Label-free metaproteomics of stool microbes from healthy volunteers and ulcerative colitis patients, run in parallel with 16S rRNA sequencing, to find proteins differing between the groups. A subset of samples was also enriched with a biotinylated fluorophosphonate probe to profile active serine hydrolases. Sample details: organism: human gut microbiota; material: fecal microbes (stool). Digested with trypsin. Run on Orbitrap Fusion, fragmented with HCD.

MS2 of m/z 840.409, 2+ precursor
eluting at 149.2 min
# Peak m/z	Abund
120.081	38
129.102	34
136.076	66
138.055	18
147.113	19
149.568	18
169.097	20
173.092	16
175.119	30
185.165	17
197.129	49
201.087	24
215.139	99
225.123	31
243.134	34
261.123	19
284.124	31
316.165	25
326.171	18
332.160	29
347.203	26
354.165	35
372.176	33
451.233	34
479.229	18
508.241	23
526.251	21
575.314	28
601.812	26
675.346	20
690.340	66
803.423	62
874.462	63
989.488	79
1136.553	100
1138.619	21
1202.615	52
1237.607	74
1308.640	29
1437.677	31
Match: EIEATFDAIDLDATR
Probability correct: 99%
Not ruled out: nothing close
Elemental formula: C72H114N18O28; Explained intensity: 62%; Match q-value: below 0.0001; Observed mass: 1678.803 Da; Stretches of unproven order: E1-I2, L11-D12, A13-T14
Interpreted peaks: F immonium at 120.081; int AT at 173.092; y1 at 175.119; int EA at 201.087; a2 at 215.139; b2-H2O at 225.123; b2 at 243.134; y3 at 347.203; b3-H2O at 354.165; b3 at 372.176; b5-H2O at 526.251; y5 at 575.314; y6 at 690.340; y7 at 803.423; y8 at 874.462; y9 at 989.488; y10 at 1136.553; y11 at 1237.607; y12 at 1308.640; y13 at 1437.677